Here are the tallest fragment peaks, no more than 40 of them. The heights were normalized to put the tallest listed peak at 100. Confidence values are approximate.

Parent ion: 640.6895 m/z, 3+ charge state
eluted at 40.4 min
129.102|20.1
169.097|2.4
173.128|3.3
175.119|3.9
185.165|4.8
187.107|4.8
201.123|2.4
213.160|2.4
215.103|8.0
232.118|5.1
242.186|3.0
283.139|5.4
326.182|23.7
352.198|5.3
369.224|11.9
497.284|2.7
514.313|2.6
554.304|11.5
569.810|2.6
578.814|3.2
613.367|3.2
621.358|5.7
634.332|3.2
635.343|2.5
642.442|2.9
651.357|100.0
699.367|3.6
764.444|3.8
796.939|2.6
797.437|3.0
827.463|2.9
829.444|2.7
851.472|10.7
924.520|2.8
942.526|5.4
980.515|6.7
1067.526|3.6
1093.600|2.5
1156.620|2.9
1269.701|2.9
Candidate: VDIKQDKLESIPGQPPR (almost certain)
Modifications: none
Calculated monoisotopic mass: 1919.0476 Da
Intensity explained: 78%
Backbone bonds with an ion: 12 of 16
Protein match: Oligopeptide/dipeptide ABC transporter, ATP-binding protein (Ferpe_1835, H9UEE3)
Organism: Fervidobacterium pennivorans
Measured neutral mass: 1919.047 Da
Order not shown by the fragments: V1-D2, K4-D6
Fragment annotation:
ion	m/z
y6	651.357
y6++	326.182
y3	369.224
y5	554.304
y8	851.472
b2	215.103
y9	980.515
internal PGQ	283.139
y3-NH3	352.198
a2	187.107
y1	175.119
y7	764.444
b6	699.367
internal SI-CO	173.128
b10++	578.814
y6-NH3	634.332
internal IK	242.186
y14++ iso1	797.437
b7	827.463
b11	1269.701
b10	1156.620
y4	497.284
b10-H2O++	569.810
y14++	796.939
y10	1093.600
internal SI	201.123

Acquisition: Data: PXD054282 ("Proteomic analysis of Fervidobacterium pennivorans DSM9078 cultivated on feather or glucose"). Sample organism: Fervidobacterium pennivorans DSM 9078. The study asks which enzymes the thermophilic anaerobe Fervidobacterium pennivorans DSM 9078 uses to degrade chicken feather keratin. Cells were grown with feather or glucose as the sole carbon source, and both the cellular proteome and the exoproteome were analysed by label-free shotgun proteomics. Sample conditions: strain: DSM 9078; genome: CP003260. Proteins were cut into peptides with trypsin. Source instrument: Orbitrap Exploris 480.